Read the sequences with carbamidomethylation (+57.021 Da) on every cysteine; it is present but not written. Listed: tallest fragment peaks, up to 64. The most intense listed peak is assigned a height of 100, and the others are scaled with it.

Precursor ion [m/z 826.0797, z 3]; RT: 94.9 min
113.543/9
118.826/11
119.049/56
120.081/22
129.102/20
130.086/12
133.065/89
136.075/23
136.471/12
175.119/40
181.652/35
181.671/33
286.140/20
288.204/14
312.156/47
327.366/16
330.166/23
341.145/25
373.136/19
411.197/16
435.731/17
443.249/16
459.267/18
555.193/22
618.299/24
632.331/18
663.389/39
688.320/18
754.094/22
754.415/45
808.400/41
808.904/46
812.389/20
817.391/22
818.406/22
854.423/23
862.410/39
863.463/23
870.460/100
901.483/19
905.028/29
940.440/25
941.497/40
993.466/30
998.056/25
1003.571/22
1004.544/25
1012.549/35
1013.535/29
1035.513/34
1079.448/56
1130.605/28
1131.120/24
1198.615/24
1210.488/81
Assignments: 175.119 y1, 459.267 y4, 870.460 y7, 435.731 y7²⁺, 941.497 y8, 663.389 b6, 863.463 b8, 1035.513 b10, 618.299 b12²⁺, 373.136 int EAGD
Plausible peptides:
  HLDALIEAGDAEASAAAPWQQVGR (prob. 90%)
Modifications: none; Monoisotopic mass: 2475.2142 Da; Precursor mass error: +1.2 ppm; Cleavages seen: 8 of 23; Protein match: Probable transcriptional regulatory protein (Rv1460, O53151); Protein's organism: Mycobacterium tuberculosis

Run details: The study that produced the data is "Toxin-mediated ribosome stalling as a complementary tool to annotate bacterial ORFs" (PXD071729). Taxonomy: Mycobacterium tuberculosis H37Rv. Cleaved with trypsin. What were the spectra measured on? Orbitrap Eclipse.